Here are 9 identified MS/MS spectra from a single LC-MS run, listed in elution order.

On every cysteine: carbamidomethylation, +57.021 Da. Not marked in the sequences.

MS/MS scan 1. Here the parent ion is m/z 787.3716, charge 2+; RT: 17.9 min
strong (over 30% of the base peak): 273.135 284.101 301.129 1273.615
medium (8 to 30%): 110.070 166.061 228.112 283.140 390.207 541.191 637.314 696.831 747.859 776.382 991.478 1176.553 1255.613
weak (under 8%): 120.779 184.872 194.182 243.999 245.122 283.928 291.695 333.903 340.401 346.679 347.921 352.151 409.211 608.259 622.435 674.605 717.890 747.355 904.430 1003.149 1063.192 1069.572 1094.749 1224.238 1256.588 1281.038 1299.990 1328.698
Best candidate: YHPGQSQGSLEGASR 90%
Explained peaks: 110.070 H immonium, 245.122 y2-17, 273.135 a2, 283.140 int PGQ, 301.129 b2, 390.207 y4, 637.314 y13^2+, 696.831 y14-18^2+, 776.382 y8, 904.430 y9, 991.478 y10, 1176.553 y12, 1255.613 y13-18, 1256.588 y13-17, 1273.615 y13

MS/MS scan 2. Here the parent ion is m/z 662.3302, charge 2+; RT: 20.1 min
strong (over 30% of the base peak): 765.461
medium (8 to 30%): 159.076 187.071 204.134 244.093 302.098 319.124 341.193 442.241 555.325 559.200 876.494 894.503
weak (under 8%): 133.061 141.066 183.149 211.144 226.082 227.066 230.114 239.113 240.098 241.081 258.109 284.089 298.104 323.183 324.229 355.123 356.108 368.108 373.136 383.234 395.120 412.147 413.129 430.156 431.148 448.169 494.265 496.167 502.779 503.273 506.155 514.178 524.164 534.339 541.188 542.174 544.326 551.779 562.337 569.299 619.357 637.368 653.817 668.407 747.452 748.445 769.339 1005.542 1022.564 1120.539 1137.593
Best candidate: GEDQEPIITHGK 99%
Explained peaks: 159.076 a2, 183.149 int PI-28, 187.071 b2, 204.134 y2, 211.144 int PI, 230.114 int QE-28, 239.113 int TH, 240.098 int QE-18, 244.093 int DQ, 258.109 int QE, 284.089 b3-18, 302.098 b3, 323.183 y3-18, 324.229 int PII, 341.193 y3, 355.123 int EDQ-18, 373.136 int EDQ, 383.234 y7^2+, 412.147 b4-18, 413.129 b4-17, 430.156 b4, 442.241 y4, 502.779 y9-18^2+, 503.273 y9-17^2+, 541.188 b5-18, 542.174 b5-17, 555.325 y5, 559.200 b5, 562.337 int PIITH, 569.299 y10^2+, 619.357 int PIITHG, 653.817 parent-17^2+, 668.407 y6, 747.452 y7-18, 765.461 y7, 769.339 b7, 876.494 y8-18, 894.503 y8, 1005.542 y9-17, 1022.564 y9, 1137.593 y10

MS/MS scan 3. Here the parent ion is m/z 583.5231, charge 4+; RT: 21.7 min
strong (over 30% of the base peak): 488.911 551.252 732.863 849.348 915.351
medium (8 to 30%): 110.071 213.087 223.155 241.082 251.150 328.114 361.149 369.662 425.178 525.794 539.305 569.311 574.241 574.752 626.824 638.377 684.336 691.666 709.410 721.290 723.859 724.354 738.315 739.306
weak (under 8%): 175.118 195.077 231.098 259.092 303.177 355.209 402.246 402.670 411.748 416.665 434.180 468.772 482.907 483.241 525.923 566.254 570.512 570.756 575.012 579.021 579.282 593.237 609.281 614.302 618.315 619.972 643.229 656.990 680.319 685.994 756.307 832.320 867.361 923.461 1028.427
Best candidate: EESQHQQPDDSNNIAVHVQR 99%
Explained peaks: 110.071 H immonium, 175.118 y1, 213.087 int PD, 231.098 a2, 241.082 b2-18, 259.092 b2, 303.177 y2, 328.114 b3-18, 355.209 y6^2+, 361.149 b6-18^2+, 402.246 y3, 411.748 y7^2+, 425.178 b7-18^2+, 434.180 b7^2+, 468.772 y8^2+, 488.911 y13^3+, 525.794 y9^2+, 539.305 y4, 569.311 y10^2+, 579.021 parent-18^4+, 593.237 b5-18, 618.315 y11-17^2+, 619.972 y16^3+, 626.824 y11^2+, 638.377 y5, 643.229 int PDDSNN, 684.336 y12^2+, 691.666 y18^3+, 709.410 y6, 721.290 b6-18, 723.859 y13-18^2+, 724.354 y13-17^2+, 732.863 y13^2+, 739.306 b6, 849.348 b7-18, 867.361 b7

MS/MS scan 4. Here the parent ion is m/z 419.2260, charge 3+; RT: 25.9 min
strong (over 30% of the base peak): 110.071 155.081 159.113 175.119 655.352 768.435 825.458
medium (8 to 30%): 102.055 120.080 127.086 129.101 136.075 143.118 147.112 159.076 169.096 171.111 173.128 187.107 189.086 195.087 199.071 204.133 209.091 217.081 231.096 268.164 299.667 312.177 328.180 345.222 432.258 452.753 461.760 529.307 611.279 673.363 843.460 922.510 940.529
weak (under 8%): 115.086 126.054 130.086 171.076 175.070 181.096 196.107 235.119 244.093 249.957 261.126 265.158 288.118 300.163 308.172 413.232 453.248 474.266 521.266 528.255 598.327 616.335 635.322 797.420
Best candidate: VSEPGLGSPSGLR 99%
Explained peaks: 102.055 E immonium, 127.086 int PG-28, 143.118 int GL-28, 155.081 int PG, 159.113 a2, 169.096 b2-18, 171.111 int GL, 175.119 y1, 187.107 b2, 189.086 int SE-28, 199.071 int SE-18, 217.081 int SE, 265.158 y5^2+, 268.164 int PGL, 299.667 y6-18^2+, 300.163 y6-17^2+, 328.180 y7-18^2+, 345.222 y3, 413.232 y9-18^2+, 432.258 y4, 461.760 y10-18^2+, 529.307 y5, 598.327 y6-18, 616.335 y6, 655.352 y7-18, 673.363 y7, 768.435 y8-18, 825.458 y9-18, 843.460 y9, 922.510 y10-18, 940.529 y10

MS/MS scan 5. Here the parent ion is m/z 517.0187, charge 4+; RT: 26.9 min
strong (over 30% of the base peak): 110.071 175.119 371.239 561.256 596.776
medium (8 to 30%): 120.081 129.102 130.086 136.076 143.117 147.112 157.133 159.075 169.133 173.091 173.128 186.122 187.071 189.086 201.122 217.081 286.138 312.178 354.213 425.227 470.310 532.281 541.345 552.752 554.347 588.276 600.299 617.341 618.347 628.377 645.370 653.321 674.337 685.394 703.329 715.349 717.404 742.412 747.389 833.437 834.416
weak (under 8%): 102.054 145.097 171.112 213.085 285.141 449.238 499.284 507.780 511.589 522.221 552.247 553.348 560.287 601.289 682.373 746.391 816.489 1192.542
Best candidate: KPASSEPTPEDALGGSAVPVR 90%
Explained peaks: 102.054 E immonium, 175.119 y1, 186.122 y3^2+, 354.213 y3-17, 371.239 y3, 470.310 y4, 541.345 y5, 561.256 b11-18^2+, 596.776 b12-18^2+, 600.299 b6, 628.377 y6, 653.321 b13-18^2+, 685.394 y7, 742.412 y8, 1192.542 b12-18

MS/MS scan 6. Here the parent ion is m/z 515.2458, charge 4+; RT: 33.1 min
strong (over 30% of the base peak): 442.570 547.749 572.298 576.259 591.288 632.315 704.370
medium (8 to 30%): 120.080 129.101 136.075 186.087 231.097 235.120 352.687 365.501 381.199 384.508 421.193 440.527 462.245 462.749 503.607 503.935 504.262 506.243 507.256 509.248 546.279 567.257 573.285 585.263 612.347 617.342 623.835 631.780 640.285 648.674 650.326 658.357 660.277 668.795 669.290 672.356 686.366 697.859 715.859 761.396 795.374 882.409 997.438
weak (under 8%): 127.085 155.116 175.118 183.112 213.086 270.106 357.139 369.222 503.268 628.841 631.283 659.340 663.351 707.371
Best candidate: HPGLGELGQGPDSYGSPSFR 90%
Explained peaks: 120.080 F immonium, 136.075 Y immonium, 175.118 y1, 186.087 int GQ, 213.086 int PD, 235.120 b2, 270.106 int GPD, 352.687 b7^2+, 357.139 int GPDS, 381.199 b8^2+, 462.245 b5, 547.749 y10-18^2+, 573.285 b6-18, 576.259 y11-18^2+, 585.263 y11^2+, 591.288 b6, 632.315 y6-18, 640.285 y12-18^2+, 650.326 y6, 668.795 y13-18^2+, 669.290 y13-17^2+, 686.366 b7-18, 704.370 b7, 761.396 b8, 795.374 y7-18, 882.409 y8-18, 997.438 y9-18

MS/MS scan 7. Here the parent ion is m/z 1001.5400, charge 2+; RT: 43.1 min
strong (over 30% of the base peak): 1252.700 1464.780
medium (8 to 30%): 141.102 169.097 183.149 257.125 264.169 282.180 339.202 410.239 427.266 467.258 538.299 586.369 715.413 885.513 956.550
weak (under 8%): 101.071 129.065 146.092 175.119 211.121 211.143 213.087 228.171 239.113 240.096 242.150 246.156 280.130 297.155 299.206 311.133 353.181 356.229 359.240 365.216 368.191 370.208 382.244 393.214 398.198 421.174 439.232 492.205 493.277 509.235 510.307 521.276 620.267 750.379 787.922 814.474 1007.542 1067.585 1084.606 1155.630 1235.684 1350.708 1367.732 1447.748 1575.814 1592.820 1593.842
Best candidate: APLQQPDPAQAAVEGGLLAR 99%
Explained peaks: 101.071 Q immonium, 141.102 a2, 169.097 b2, 175.119 y1, 183.149 int PL-28, 211.143 int PL, 213.087 int PD, 242.150 int LQ, 246.156 y2, 257.125 int QQ, 264.169 b3-18, 282.180 b3, 297.155 int PAQ, 339.202 int PLQ, 359.240 y3, 368.191 int PAQA, 370.208 int LQQ, 382.244 a4, 393.214 b4-17, 410.239 b4, 439.232 int PAQAA, 467.258 int PLQQ, 509.235 int PDPAQ, 521.276 b5-17, 538.299 b5, 586.369 y6, 715.413 y7, 750.379 b7, 787.922 y16-18^2+, 814.474 y8, 885.513 y9, 956.550 y10, 1067.585 y11-17, 1084.606 y11, 1235.684 y13-17, 1252.700 y13, 1350.708 y14-17, 1367.732 y14, 1447.748 y15-17, 1464.780 y15, 1575.814 y16-17, 1592.820 y16

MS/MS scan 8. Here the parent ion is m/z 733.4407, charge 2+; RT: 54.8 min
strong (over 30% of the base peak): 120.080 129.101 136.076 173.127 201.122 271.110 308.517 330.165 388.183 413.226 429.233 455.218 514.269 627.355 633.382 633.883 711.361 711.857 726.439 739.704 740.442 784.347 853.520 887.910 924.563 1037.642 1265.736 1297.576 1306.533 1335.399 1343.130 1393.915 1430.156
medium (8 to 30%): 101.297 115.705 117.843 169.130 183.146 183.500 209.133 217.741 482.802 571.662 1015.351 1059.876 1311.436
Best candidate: TVEVLALILTHTR 99%
Explained peaks: 173.127 a2, 201.122 b2, 330.165 b3, 413.226 y3, 429.233 b4, 514.269 y4, 627.355 y5, 633.382 y11^2+, 633.883 y11^2+ M+1, 726.439 b7, 740.442 y6, 853.520 y7, 924.563 y8, 1037.642 y9, 1265.736 y11

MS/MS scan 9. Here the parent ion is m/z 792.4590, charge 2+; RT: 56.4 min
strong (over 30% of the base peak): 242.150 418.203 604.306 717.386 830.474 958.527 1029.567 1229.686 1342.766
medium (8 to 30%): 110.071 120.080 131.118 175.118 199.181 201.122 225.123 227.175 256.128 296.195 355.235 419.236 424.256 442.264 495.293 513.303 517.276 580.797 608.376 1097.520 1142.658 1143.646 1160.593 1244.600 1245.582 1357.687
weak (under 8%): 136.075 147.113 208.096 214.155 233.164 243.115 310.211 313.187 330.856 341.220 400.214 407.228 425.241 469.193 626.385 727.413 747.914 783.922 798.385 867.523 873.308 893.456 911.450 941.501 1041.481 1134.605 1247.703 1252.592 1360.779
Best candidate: LQLSLAQLISVNER 99%
Explained peaks: 175.118 y1, 199.181 int LI-28, 201.122 int LS, 214.155 a2, 225.123 b2-17, 227.175 int LI, 242.150 b2, 313.187 int LAQ, 355.235 b3, 407.228 y7-17^2+, 418.203 y3, 424.256 b4-18, 425.241 b4-17, 442.264 b4, 517.276 y4, 604.306 y5, 608.376 b6-18, 626.385 b6, 717.386 y6, 727.413 y13-17^2+, 830.474 y7, 867.523 b8, 941.501 y8-17, 958.527 y8, 1029.567 y9, 1142.658 y10, 1229.686 y11, 1342.766 y12

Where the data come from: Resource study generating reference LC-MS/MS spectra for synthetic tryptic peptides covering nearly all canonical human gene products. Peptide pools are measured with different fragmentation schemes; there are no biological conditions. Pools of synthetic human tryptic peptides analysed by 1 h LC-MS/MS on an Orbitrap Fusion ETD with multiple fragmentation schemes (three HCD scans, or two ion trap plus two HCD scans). Recorded for this sample: run type: standard. Fragmentation: HCD. The peptides are synthetic standards.